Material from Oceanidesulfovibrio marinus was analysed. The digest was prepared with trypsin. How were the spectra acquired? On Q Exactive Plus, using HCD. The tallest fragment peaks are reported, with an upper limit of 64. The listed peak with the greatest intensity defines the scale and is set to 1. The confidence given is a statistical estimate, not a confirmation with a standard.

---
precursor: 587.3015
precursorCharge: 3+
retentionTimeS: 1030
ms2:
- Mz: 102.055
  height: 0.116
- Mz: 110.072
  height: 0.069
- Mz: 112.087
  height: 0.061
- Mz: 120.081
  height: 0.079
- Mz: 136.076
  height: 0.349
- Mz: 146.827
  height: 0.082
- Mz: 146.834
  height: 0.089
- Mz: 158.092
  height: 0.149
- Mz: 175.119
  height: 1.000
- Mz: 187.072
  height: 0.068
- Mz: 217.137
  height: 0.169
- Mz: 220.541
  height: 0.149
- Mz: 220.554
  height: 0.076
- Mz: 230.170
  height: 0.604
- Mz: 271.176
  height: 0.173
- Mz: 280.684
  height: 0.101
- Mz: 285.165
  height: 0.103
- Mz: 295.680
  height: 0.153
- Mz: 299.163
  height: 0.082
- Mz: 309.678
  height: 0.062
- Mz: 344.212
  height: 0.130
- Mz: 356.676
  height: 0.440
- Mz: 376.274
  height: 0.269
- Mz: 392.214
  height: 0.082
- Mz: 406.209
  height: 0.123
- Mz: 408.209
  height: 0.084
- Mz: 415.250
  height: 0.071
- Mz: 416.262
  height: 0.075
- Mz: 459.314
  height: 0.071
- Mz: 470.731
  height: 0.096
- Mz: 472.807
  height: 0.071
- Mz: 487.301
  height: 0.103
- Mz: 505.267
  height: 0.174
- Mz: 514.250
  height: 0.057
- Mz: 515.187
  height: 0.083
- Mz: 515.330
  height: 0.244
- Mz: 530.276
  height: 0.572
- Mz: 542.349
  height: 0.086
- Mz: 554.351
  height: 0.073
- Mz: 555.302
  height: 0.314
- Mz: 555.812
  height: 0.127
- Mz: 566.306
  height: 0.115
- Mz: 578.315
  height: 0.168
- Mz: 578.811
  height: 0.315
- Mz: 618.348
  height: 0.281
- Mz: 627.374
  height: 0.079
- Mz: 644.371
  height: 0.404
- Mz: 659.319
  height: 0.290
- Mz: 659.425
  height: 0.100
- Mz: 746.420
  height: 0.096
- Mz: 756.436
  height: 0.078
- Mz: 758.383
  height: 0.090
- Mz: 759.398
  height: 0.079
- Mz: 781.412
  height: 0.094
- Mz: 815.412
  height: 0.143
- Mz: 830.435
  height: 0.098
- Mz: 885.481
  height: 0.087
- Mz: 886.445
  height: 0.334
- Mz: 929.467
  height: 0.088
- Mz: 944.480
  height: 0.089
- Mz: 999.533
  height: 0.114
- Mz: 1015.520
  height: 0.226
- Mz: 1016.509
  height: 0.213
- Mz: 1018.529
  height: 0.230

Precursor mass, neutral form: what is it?
1758.883 Da, i.e. (m/z − 1.00728) × 3.

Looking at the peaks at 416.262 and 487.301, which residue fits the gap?
The spacing of 71.039 matches alanine (A), whose residue mass is 71.037.

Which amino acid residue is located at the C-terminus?
R = arginine.

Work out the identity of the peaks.
102.055 imm E; 110.072 imm H; 112.087 imm R-NH3; 158.092 y(1)-NH3; 175.119 y(1); 230.170 tag ion; 285.165 y(2)-H2O; 299.163 b(3)++; 356.676 b(4)++; 406.209 b(5)++; 416.262 y(3); 470.731 b(6)++; 487.301 y(4); 514.250 b(7)++; 756.436 y(7)-CH4SO; 885.481 y(8)-CH4SO

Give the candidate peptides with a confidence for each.
#1 (+229.16)-ETHDVESM(+15.99)VALQR	0.99
Further peaks fit a co-eluting peptide: (+229.16)-NADEVGAIR (2+, m/z 587.32): 415.250 b(2); 515.330 y(5); 530.276 b(3); 644.371 y(6); 659.319 b(4); 758.383 b(5); 759.398 y(7); 815.412 b(6); 830.435 y(8); 886.445 b(7); 999.533 b(8)